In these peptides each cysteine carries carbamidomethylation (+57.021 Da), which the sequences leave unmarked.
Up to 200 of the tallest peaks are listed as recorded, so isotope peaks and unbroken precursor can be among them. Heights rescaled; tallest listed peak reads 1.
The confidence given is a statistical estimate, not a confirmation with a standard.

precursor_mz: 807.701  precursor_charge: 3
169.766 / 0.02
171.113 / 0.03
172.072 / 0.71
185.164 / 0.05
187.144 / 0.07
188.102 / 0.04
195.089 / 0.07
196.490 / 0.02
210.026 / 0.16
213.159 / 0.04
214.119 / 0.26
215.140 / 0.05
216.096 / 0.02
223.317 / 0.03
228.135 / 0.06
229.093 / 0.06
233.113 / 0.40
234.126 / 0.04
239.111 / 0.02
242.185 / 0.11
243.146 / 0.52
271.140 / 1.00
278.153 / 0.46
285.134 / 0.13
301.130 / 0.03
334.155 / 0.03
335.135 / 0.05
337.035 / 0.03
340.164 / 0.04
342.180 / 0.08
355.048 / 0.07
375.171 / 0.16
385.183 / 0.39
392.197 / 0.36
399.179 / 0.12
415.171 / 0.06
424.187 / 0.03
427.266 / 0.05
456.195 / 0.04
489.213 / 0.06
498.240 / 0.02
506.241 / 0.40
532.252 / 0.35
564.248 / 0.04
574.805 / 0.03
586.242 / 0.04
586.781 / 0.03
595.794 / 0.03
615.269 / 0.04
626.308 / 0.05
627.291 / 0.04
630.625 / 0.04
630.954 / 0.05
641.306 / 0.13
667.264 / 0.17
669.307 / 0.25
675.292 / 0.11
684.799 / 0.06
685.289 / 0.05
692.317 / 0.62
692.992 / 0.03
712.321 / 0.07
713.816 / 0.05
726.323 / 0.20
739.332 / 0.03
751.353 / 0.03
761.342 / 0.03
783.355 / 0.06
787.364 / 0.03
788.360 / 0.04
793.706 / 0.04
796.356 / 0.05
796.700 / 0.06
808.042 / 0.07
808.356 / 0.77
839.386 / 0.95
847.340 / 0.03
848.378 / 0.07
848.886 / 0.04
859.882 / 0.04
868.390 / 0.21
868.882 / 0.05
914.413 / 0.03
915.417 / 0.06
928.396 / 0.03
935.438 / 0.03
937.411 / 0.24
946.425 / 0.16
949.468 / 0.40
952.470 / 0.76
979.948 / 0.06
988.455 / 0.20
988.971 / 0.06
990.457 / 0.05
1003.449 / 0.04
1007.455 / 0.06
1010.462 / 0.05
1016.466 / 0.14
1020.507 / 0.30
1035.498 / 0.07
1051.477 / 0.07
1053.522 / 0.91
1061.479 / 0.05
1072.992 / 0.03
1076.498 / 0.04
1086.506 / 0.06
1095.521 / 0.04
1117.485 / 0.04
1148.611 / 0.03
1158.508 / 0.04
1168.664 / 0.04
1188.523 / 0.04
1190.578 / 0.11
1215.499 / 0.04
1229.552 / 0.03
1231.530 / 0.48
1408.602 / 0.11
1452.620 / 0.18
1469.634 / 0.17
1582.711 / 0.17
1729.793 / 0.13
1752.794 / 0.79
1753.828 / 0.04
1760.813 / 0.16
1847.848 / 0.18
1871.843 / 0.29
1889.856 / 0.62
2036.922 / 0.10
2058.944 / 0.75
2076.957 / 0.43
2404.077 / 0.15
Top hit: (carb)-GAVNFHGGGYNNHTLFWNNMK (confidence 90%)
PTMs: carbamylation on the N-terminus; Chemical formula: C108H149N33O30S; Calculated mass: 2420.0869 Da; Taxon: Nitrososphaera viennensis; Measured neutral mass: 2420.081 Da; Residues whose order the peaks leave open: G1-A2, G9-Y10, M20-K21
Annotated peaks: 271.140 b3, 839.386 y6, 1053.522 y8, 1752.794 y15, 952.470 y7, 172.072 b2, 692.317 y5, 1889.856 y16, 243.146 a3, 1231.530 b12, 278.153 y2, 506.241 y4, 385.183 b4, 392.197 y3, 532.252 b5, 1871.843 y16-H2O, 214.119 VN internal, 669.307 b6, 868.390 y15-NH3++, 726.323 b7, 1452.620 b14-NH3, 1469.634 b14, 1582.711 b15, 375.171 y3-NH3, 1729.793 b16, 285.134 FH internal, 399.179 NFH internal, 675.292 y5-NH3, 1190.578 y9, 2036.922 y17, 187.144 TL-CO internal, 1035.498 y8-H2O, 195.089 HG internal, 848.378 y14++, 684.799 b13++, 415.171 WNN internal, 489.213 y4-NH3, 783.355 b8, 229.093 NN internal, 335.135 GYN internal, 1010.462 y17-NH3++, 215.140 TL internal, 1003.449 b10, 848.886 y14++ isotope, 1117.485 b11, 334.155 FW internal, 935.438 y7-NH3, 301.130 WN internal, 586.781 y9-H2O++, 595.794 y9++, 171.113 AV internal

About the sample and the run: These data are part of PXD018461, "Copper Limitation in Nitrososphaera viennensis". The sample was taken from Nitrososphaera viennensis EN76. Conditions of this sample: strain: EN76; material: cells; treatment: copper limitation (TETA chelator); time: 13 days; extract: TRIzol protein extract. The protease here was trypsin. The peptides were measured on Q Exactive Plus. Fragment m/z values are singly charged equivalents where a charge could be assigned, and as recorded otherwise.